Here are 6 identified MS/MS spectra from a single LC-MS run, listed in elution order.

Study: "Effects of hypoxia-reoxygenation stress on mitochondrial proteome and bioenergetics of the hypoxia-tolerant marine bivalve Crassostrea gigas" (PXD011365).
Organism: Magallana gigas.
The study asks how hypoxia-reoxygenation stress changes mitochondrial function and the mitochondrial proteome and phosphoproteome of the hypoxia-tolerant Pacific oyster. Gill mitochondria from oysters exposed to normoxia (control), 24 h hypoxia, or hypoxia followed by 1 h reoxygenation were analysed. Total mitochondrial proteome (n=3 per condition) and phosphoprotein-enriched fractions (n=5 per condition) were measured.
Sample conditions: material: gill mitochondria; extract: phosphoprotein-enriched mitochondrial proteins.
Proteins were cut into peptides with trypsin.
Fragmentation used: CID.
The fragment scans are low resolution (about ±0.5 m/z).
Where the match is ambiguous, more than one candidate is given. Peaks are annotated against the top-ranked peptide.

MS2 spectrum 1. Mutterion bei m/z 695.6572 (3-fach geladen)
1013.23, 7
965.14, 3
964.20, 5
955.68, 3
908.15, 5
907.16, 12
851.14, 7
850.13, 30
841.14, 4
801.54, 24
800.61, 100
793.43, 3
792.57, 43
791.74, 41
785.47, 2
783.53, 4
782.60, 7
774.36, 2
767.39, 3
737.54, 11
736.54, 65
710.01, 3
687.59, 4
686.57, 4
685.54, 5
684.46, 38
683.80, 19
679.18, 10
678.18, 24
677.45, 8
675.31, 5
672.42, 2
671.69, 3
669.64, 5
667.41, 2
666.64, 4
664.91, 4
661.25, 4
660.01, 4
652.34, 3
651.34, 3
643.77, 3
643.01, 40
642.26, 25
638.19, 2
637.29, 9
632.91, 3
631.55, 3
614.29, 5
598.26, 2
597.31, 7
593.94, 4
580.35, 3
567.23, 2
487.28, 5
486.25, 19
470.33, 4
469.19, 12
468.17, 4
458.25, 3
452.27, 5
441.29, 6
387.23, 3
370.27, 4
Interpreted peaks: 642.26 y12^2+ | 736.54 y14^2+ +ST | 800.61 y15^2+ +Q | 850.13 y16^2+ +V | 907.16 y17^2+ +N | 387.23 b4 | 486.25 b5 +V | 614.29 b6 +Q | 683.80 y13-H2O^2+ | 469.19 b5-NH3 | 637.29 y18-H2O^3+ or y18-NH3^3+ | 470.33 b5-NH3 M+1 | 487.28 b5 M+1
Sequence: ASNNVQSTPNSENHVGNSTK
Confidence: good
Formula: C82H133N29O35
Precursor mass error: -1.0 ppm
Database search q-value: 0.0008

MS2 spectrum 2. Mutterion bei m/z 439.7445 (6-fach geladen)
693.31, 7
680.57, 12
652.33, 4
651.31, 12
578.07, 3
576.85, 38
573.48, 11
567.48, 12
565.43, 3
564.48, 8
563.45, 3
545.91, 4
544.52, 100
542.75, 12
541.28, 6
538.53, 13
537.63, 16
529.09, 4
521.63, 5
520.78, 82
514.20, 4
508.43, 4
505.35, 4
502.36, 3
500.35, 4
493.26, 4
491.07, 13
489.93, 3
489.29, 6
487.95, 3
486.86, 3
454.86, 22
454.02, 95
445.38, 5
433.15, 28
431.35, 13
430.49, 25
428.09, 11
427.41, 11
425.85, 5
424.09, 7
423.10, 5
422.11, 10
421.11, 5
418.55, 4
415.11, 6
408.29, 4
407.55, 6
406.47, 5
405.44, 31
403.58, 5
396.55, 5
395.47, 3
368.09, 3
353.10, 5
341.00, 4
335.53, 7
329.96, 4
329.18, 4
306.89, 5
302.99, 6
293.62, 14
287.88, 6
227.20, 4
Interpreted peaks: 680.57 y13^2+ | 520.78 y15^3+ +AE | 544.52 y16^3+ +A | 576.85 y17^3+ +P | 405.44 b8^2+ | 573.48 b12^2+ | 454.02 b9^2+ or y13^3+
Sequence: KAPASEKPPPAAEPPKEPAKPAEAPK
Confidence: good
Formula: C119H193N31O36
Precursor mass error: +0.3 ppm
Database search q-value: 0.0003
Taxon: Magallana gigas

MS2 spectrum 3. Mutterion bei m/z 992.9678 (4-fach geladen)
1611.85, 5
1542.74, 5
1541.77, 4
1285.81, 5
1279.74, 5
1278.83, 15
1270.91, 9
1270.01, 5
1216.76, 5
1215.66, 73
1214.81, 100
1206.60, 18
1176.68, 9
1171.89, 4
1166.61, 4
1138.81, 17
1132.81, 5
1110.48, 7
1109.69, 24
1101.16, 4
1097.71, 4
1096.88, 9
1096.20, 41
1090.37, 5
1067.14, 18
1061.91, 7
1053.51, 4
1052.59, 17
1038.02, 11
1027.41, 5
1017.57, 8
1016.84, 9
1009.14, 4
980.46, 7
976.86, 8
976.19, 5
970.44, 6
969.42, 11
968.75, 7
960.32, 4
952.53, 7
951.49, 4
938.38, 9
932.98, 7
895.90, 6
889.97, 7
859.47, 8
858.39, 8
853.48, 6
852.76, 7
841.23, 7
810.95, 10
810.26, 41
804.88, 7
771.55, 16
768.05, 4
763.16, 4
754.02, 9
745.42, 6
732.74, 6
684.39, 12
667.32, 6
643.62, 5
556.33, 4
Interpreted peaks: 768.05 y15^2+ | 1052.59 y20^2+ | 1109.69 y21^2+ +N | 1214.81 y23^2+ +PI | 810.26 y23^3+ | 1278.83 y24^2+ +Q | 938.38 y26^3+ +QQ | 1038.02 y29^3+ +QGN | 1067.14 y30^3+ +S | 1096.20 y31^3+ +S | 1138.81 y32^3+ +Q | 1176.68 y33^3+ +L | 556.33 b5 | 684.39 b6 +Q | 858.39 b8 +SS | 1541.77 b14 | 667.32 b6-NH3 | 969.42 b9-NH3 or b18^2+ | 1016.84 y19^2+ or b19-H2O^2+
Sequence: LNSQLQSSQGNQQQPINANQQQAGGNVDTMNAAEKEK
Confidence: good
Formula: C159H262N54O63S
Precursor mass error: -6.5 ppm
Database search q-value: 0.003
Taxon: Magallana gigas

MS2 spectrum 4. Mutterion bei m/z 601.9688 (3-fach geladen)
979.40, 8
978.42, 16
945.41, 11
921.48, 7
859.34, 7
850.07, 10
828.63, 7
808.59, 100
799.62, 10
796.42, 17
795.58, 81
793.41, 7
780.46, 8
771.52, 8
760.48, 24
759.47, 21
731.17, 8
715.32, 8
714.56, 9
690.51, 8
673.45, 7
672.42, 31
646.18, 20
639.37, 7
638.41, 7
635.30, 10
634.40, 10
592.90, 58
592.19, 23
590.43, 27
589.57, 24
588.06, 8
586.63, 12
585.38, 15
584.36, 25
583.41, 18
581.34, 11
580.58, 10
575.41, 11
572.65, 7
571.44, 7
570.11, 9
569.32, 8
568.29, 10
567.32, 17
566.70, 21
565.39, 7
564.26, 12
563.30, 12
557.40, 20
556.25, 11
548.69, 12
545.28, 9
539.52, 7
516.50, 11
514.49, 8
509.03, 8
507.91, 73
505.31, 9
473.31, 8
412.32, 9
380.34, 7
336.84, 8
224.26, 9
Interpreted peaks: 575.41 y5 | 672.42 y6 +P | 336.84 y6^2+ | 759.47 y7 +S | 380.34 y7^2+ | 945.41 y8 +W | 473.31 y8^2+ | 808.59 y14^2+ | 539.52 y14^3+ | 859.34 b8 | 566.70 b10^2+ +WS | 673.45 y6 M+1
Sequence: STGESHLFWSPTVEVK
Confidence: good
Formula: C82H122N20O26
Precursor mass error: +0.4 ppm
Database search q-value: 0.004

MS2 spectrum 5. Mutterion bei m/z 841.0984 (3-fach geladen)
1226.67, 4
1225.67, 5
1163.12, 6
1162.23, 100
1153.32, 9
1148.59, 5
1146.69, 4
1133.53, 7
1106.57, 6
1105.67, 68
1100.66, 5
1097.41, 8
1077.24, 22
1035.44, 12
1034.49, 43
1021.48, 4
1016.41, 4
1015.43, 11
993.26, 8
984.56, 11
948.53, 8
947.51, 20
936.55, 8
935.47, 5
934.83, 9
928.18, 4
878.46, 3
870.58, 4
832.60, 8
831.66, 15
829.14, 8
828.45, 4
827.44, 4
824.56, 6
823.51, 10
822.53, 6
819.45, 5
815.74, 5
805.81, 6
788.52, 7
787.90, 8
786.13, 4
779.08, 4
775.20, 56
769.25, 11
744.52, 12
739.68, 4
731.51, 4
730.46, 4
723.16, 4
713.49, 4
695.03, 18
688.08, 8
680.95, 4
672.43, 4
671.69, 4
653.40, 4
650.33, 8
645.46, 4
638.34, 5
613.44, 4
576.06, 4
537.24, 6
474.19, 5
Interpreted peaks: 1133.53 y10 | 870.58 y15^2+ | 984.56 y17^2+ +VE | 1077.24 y19^2+ +GQ | 1105.67 y20^2+ +G | 1162.23 y21^2+ +I | 775.20 y21^3+ | 653.40 b7 | 1225.67 b12 | 613.44 b12^2+ | 695.03 b13^2+ +Y | 1153.32 y21-H2O^2+ | 934.83 y16^2+ or b18-H2O^2+ | 1226.67 b12 M+1
Sequence: VVIGGQVEEGEKYISPTVLTDC(+57.02)K
Confidence: good
Formula: C110H181N27O38S
Precursor mass error: -1.9 ppm
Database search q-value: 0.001
Taxon: Magallana gigas

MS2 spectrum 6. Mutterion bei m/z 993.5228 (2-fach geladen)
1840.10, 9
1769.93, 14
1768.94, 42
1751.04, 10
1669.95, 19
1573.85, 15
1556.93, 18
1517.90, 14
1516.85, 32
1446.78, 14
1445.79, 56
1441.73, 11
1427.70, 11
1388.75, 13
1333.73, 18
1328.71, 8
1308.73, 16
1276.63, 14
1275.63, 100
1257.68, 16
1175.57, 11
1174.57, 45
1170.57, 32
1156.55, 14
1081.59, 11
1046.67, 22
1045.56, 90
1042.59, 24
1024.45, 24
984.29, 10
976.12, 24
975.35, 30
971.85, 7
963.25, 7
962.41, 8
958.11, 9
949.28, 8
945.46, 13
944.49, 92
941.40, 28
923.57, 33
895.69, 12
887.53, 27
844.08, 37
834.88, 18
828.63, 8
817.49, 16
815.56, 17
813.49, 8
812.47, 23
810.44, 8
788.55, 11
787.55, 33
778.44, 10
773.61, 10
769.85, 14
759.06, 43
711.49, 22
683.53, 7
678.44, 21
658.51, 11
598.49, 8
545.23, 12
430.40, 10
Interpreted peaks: 430.40 y4 | 545.23 y5 +D | 658.51 y6 +L | 773.61 y7 +D | 887.53 y8 +N | 944.49 y9 +G | 1045.56 y10 +T | 1174.57 y11 +E | 1275.63 y12 +T | 1388.75 y13 +L | 1445.79 y14 +G | 1573.85 y15 +Q | 787.55 y15^2+ | 844.08 y16^2+ +I | 598.49 b6 | 711.49 b7 +L | 812.47 b8 +T | 941.40 b9 +E | 1042.59 b10 +T | 1328.71 b13 +GND | 1441.73 b14 +L | 1669.95 b16 +DL | 1768.94 b17 +V | 1840.10 b18 +A | 1156.55 y11-H2O | 1257.68 y12-H2O | 1427.70 y14-H2O | 778.44 y15-H2O^2+ | 923.57 b9-H2O | 1081.59 b11-H2O | 683.53 a7 | 813.49 b8 M+1 | 945.46 y9 M+1 | 1046.67 y10 M+1 | 1175.57 y11 M+1 | 1276.63 y12 M+1 | 1446.78 y14 M+1 | 1769.93 b17 M+1
Sequence: DAIIQGLTETGNDLDLVAK
Confidence: firm
Formula: C85H144N22O32
Precursor mass error: -0.3 ppm
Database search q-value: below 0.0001